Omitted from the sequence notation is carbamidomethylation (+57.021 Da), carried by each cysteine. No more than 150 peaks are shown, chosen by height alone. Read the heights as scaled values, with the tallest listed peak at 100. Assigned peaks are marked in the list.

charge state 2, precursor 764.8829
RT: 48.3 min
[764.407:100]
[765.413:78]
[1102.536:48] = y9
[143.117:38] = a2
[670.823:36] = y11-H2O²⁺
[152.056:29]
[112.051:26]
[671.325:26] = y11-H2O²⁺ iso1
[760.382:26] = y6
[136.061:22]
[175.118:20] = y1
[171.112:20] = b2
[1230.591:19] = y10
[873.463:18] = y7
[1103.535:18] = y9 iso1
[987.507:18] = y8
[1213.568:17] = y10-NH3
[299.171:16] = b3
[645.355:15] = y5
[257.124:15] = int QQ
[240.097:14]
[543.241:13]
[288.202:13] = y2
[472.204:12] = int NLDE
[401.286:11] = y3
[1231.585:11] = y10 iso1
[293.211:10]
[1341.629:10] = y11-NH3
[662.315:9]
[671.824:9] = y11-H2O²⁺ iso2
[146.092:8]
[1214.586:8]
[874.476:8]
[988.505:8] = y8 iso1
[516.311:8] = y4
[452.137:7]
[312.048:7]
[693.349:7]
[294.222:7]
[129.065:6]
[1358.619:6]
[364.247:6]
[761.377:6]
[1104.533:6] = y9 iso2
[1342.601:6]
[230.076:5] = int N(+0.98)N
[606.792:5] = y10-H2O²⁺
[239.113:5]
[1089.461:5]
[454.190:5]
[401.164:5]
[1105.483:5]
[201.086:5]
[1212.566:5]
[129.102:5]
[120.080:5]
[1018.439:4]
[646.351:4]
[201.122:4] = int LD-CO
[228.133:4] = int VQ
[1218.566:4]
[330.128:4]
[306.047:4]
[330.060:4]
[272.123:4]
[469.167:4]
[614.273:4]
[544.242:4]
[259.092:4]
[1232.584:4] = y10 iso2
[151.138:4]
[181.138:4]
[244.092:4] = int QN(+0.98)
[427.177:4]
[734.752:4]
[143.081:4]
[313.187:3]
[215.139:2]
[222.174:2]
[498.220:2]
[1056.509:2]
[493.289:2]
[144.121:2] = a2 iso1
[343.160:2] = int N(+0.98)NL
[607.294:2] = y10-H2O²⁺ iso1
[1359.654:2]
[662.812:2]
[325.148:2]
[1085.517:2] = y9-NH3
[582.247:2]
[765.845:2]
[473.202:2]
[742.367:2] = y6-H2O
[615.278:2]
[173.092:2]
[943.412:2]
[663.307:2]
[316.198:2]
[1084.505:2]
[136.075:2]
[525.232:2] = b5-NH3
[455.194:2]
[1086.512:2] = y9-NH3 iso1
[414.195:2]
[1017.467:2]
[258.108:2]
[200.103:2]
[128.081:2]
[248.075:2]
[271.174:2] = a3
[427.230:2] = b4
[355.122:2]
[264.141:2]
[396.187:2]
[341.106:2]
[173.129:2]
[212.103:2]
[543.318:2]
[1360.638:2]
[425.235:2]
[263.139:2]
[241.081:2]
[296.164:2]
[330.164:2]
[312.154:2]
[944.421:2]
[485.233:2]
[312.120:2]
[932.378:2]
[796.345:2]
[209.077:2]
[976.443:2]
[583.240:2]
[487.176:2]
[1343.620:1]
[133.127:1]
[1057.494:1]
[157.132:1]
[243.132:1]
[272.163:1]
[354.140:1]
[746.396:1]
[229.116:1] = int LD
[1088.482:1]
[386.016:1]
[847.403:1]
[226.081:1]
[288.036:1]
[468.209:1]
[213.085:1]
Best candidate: AVQQN(+0.98)NLDEDLIR, probability 99%
Formula: C63H105N19O25; Monoisotopic mass: 1527.7529 Da; Error: -1.1 ppm; Intensity explained: 44%; Bond coverage: 11 of 12; From protein: Ubiquitin-like modifier-activating enzyme 1 (UBA1, P22314); Location: 372-384; Residues whose order the peaks leave open: A1-V2

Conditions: Taxon: Homo sapiens. Sample conditions: strain: HCA2-hTert; material: primary fibroblasts; genotype: ATG5 knockout; treatment: heavy SILAC labeling (13C6 Arg, 13C6 Lys); time: 4 days of labeling; medium: SILAC MEM with 15% dialyzed FBS; setting: confluent quiescent culture; fraction: 1. Peptide fragmentation: HCD.